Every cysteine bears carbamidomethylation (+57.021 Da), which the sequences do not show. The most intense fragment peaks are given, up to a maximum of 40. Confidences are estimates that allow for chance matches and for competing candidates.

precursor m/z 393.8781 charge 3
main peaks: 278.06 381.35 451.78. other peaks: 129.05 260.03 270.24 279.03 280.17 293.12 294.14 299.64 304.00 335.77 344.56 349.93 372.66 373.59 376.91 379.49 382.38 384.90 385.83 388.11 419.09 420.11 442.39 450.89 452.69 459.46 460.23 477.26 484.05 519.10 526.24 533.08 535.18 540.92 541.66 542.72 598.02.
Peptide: PAIHPATVDMK (0.90)
Modified residues: none
Elemental formula: C52H86N14O15S
Mass error: +0.6 ppm
Matched intensity: 57%
Bonds covered: 3 of 10
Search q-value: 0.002
Order taken from the database: A2-H4, P5-D9, M10-K11
Fragment assignments: b9 2+ 451.78; y2 278.06; y7 2+ 381.35; y10 2+ 541.66; b4 419.09; p-H2O 3+ 388.11; b4 isotope 420.11

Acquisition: Proteins were proteolysed with trypsin. Fragmentation technique: CID. The fragment scans are low resolution (about ±0.5 m/z).